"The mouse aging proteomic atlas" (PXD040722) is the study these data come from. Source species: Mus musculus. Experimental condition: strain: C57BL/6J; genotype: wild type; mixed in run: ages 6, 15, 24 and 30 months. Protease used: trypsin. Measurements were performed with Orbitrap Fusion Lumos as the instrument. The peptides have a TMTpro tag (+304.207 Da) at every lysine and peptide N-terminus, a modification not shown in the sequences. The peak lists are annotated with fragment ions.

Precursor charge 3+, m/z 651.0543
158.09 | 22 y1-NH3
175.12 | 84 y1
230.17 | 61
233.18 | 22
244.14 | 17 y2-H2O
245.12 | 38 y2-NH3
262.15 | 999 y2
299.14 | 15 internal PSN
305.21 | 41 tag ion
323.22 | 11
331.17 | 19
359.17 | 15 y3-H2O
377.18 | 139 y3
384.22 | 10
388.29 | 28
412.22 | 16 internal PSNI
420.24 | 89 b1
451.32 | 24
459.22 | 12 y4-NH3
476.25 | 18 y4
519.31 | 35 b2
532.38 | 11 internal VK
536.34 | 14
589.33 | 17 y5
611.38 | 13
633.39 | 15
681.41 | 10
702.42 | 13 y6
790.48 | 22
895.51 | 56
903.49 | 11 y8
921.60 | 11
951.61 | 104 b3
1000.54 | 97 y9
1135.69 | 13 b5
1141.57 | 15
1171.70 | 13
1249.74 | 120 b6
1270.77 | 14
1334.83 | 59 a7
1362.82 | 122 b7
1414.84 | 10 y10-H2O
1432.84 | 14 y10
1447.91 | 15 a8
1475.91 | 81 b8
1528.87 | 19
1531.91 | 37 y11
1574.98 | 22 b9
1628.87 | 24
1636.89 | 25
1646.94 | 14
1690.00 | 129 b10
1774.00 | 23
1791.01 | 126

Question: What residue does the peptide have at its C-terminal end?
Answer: R = arginine.

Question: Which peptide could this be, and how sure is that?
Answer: DVKPSNILVN[Deamidated]SR - 0.99

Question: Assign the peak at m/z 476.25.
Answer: m/z 476.25 is due to y4, that is, the last 4 residues (VNSR), charge 1+.

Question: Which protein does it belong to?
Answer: Dual specificity mitogen-activated protein kinase kinase 1 (Map2k1, P31938), residues 190 to 201 (not unique: other genes encoding it, 1).

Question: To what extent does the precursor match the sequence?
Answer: We calculate m/z 651.0538, so the error is +0.8 ppm.